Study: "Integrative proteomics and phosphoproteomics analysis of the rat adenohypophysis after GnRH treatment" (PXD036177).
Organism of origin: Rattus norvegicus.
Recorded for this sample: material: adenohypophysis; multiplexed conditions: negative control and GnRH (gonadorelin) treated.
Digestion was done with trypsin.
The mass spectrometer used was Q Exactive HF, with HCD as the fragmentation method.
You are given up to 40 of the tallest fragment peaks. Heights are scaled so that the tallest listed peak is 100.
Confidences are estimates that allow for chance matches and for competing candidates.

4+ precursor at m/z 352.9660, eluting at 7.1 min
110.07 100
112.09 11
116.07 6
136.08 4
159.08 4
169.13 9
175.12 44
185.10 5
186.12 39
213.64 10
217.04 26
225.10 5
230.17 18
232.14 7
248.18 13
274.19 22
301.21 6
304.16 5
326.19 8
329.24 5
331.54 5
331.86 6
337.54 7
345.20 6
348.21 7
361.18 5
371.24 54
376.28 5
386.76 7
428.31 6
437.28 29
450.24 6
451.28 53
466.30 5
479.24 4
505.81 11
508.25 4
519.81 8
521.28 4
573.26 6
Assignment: (tmt)-QK(tmt)GEHPVR, good
Theoretical neutral mass: 1407.8352 Da
Bonds covered: 5 of 7
Protein's organism: Rattus norvegicus
Residues whose order the peaks leave open: Q1-G3
Peak annotations: y1 175.12; y2 274.19; y3 371.24; y3(2+) 186.12; b3(2+) 386.76; b4(2+) 451.28; b5(2+) 519.81; immonium H 110.07; immonium R-NH3 112.09; tag ion 230.17